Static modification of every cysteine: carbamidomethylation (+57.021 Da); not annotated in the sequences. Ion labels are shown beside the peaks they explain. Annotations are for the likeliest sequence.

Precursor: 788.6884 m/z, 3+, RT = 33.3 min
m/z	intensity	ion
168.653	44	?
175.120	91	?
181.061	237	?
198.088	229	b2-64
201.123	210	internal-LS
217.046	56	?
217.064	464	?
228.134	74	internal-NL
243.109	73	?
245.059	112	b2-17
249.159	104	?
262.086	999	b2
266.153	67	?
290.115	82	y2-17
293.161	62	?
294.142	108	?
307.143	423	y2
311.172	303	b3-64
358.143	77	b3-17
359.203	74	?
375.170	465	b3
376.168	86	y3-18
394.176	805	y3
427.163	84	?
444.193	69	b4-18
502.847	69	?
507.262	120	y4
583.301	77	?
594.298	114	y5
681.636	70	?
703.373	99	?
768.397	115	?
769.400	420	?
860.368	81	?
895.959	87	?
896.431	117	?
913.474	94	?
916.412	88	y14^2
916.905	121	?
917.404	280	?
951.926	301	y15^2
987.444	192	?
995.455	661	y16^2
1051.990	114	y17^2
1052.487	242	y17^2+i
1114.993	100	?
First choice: M(+15.99)NLSAIQDREICCYSISCK, 0.99
Modified residues: oxidation on M1
Chemical formula: C95H158N28O34S4
Calculated monoisotopic mass: 2363.0378 Da
Precursor mass error: +2.4 ppm
Cleavages seen: 8 of 18
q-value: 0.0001
Residues the ladder does not order: M1-N2, I6-Y14, C18-K19

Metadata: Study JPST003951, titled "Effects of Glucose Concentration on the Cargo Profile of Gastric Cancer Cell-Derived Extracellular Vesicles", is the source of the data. This one is from Mus musculus. Experimental condition: strain: GAN-KP gastric cancer cells; material: extracellular vesicles from conditioned medium. The peptides result from digestion with trypsin. Measurements were performed with Q Exactive as the instrument.